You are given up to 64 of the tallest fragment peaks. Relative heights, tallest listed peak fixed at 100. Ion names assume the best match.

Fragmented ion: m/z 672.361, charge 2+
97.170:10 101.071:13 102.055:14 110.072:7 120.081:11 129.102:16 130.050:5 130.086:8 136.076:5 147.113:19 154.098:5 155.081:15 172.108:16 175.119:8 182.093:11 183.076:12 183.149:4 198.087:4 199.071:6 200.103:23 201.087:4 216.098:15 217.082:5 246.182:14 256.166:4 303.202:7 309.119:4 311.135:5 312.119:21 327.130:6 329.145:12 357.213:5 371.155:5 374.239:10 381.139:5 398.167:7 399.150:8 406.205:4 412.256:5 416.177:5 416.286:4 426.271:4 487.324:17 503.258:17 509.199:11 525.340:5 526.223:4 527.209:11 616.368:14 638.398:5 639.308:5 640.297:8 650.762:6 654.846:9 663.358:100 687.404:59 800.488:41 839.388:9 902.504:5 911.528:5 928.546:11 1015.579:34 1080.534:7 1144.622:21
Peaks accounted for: y1 (147.113), y2 (246.182), y3 (374.239), y4 (487.324), y5 (616.368), y6 (687.404), y7 (800.488), y8 (928.546), y9 (1015.579), y10 (1144.622), b2 (200.103), b3 (329.145), b4 (416.177), y1-H2O (129.102), y1-NH3 (130.086), y3-NH3 (357.213), y8-NH3 (911.528), b2-H2O (182.093), b2-NH3 (183.076), b3-H2O (311.135), b3-NH3 (312.119), b4-H2O (398.167), b4-NH3 (399.150), b5-H2O (526.223), b5-NH3 (527.209), b6-H2O (639.308), b6-NH3 (640.297), b8-H2O (839.388), b10-H2O (1080.534), a1 (101.071), a2 (172.108), prec-H2O++ (663.358), int SQ-H2O (198.087), int ES-H2O (199.071), int AE (201.087), int SQ (216.098), int ES (217.082), E immonium (102.055)
Shortlist:
1. QAESQIAELQVK | 0.99
Modifications: none; Chemical formula: C57H98N16O21; Intensity explained: 77%; Cleavages seen: 10 of 11; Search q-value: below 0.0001; Observed mass: 1342.707 Da

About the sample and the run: Material from Drosophila melanogaster was analysed. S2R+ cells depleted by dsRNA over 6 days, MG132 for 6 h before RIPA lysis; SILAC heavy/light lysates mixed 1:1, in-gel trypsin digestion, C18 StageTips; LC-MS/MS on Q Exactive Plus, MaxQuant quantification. Experimental condition: strain: S2R+; material: cells; genotype: control knockdown (lacZ dsRNA). The protein sample was treated with trypsin for digestion. Precursors were fragmented using HCD; instrument: Q Exactive Plus.